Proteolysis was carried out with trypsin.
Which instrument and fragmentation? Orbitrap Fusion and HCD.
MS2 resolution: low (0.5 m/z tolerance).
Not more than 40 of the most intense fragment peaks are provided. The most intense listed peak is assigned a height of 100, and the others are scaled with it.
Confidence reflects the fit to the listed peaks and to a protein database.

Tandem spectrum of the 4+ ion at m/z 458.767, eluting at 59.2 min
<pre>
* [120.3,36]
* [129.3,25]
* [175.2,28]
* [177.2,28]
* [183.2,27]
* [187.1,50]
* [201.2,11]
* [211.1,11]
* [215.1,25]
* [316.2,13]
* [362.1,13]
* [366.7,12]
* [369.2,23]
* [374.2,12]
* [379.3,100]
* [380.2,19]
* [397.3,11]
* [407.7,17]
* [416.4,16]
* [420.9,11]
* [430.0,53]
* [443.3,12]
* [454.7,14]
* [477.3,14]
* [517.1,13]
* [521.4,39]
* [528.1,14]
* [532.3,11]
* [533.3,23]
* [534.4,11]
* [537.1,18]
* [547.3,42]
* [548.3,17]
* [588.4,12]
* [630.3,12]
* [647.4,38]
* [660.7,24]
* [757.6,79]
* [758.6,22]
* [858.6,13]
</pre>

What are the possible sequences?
{"GFKAENLTLTPIMLKR": 0.99}

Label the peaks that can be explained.
120.3 (immonium F), 175.2 (y(1)), 177.2 (a(2)), 187.1 (b(2)-H2O), 379.3 (y(6)^2), 416.4 (y(3)), 430.0 (y(7)^2), 477.3 (y(12)^3 or y(8)-H2O^2), 533.3 (b(5)), 534.4 (b(5) isotope), 537.1 (y(9)^2), 547.3 (y(4)), 548.3 (y(4) isotope), 647.4 (b(6)), 757.6 (y(6)), 758.6 (y(6) isotope), 858.6 (y(7))

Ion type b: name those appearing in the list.
b5 and b6.

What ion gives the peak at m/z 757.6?
The signal at m/z 757.6 corresponds to y(6), namely the last 6 residues (PIMLKR), charge 1+.